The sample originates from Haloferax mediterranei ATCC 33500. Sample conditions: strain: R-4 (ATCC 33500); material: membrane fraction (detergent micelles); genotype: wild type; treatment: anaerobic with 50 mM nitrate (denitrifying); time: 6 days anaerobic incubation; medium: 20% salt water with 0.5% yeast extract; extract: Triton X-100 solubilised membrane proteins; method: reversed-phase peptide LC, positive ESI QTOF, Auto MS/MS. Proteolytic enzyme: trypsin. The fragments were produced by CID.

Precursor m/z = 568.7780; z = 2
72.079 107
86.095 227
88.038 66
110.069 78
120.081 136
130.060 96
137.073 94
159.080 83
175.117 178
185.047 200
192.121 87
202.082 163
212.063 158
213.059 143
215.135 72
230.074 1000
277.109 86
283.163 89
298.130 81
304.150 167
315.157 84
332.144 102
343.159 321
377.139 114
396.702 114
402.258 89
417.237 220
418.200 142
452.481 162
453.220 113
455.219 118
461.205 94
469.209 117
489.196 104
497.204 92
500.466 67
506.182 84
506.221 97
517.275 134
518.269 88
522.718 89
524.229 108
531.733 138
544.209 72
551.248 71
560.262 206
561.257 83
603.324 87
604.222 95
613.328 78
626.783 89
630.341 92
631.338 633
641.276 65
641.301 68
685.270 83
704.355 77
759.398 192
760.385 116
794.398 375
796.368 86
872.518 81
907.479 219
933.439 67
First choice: DNLYDVLER [fairly confident, 90%]
Mods: none
Molecular formula: C49H77N13O18
Theoretical neutral mass: 1135.5510 Da
Precursor mass error: -8.4 ppm
Share of listed intensity explained: 47%
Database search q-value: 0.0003
Precursor neutral mass: 1135.541 Da
Order taken from the database: D1-N2, D5-V6, L7-E8
Peak labels:
mz,ion
72.079,V immonium
86.095,L/I immonium
88.038,a1
175.117,y1
202.082,a2
212.063,b2-H2O
230.074,b2
343.159,b3
417.237,y3
489.196,b4-NH3
506.221,b4
560.262,prec-NH3(2+)
604.222,b5-NH3
613.328,y5-H2O
631.338,y5
794.398,y6
907.479,y7